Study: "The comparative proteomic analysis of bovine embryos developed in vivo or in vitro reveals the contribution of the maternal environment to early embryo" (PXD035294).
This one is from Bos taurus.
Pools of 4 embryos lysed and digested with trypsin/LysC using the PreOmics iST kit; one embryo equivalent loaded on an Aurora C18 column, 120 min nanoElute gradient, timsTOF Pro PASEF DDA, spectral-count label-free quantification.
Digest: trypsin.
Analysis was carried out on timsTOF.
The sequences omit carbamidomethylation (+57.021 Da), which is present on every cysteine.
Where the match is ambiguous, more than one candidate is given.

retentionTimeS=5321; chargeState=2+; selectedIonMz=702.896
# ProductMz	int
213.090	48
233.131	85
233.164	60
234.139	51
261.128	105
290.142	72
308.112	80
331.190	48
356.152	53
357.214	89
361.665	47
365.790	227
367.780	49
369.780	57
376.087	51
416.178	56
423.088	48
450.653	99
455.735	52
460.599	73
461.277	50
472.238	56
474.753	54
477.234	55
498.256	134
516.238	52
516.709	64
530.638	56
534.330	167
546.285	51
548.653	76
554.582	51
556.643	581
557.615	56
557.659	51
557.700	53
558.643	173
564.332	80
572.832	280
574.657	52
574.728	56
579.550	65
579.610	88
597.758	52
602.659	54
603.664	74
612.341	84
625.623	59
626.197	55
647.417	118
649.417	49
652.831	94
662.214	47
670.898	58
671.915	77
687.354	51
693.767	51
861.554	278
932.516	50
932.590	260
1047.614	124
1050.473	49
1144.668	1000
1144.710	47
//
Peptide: M[Oxidation]LPDATIIVFLR (confident)
Formula: C65H109N15O17S
Calculated mass: 1403.7847 Da
Explained intensity: 41%
Backbone bonds with an ion: 6 of 11
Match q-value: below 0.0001
Protein: NLR family pyrin domain containing 8 (NLRP8, E1BL33)
Observed mass: 1403.777 Da
Peaks accounted for: {"y10": 1144.668, "y10++": 572.832, "y7": 861.554, "y8": 932.590, "y4": 534.330, "internal PDATI": 498.256, "y9": 1047.614, "y5": 647.417, "b2": 261.128, "a2": 233.131, "y10-NH3++": 564.332, "p-CH4SO++": 670.898}